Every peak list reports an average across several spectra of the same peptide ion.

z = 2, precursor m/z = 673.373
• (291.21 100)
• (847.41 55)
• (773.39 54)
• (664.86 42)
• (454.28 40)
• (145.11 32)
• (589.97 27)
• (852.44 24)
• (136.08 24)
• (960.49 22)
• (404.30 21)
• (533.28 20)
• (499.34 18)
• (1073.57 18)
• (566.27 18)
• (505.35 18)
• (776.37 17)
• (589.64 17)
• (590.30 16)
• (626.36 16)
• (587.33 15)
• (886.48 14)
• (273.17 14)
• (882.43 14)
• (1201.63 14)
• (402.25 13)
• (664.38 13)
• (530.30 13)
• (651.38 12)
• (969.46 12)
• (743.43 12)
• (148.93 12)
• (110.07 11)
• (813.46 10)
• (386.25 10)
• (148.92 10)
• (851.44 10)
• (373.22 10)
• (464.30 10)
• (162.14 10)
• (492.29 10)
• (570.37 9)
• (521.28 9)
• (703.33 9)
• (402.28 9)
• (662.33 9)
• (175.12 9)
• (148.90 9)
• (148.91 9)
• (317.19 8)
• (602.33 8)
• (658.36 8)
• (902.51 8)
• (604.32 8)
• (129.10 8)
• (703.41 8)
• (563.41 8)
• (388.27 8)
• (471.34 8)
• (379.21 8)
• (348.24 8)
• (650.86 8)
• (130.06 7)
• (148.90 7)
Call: [iTRAQ4plex]-QLIANEMNIR
Probability: 99%
Modifications: an iTRAQ 4-plex tag on the N-terminus
Chemical formula: C54[13C]3H100N17[15N]O17S
Explained intensity: 30%
Bonds covered: 8 of 9
Residues the ladder does not order: N8-I9
Peak identities:
847.41,y7
664.86,parent-NH3^2
145.11,intact tag
960.49,y8
533.28,y4
499.34,b3
1073.57,y9
776.37,y6
273.17,b1
402.25,y3
813.46,b6
386.25,b2
570.37,b4
662.33,y5
175.12,y1
471.34,a3

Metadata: Organism of origin: Plasmodium falciparum. Fragmentation method: HCD.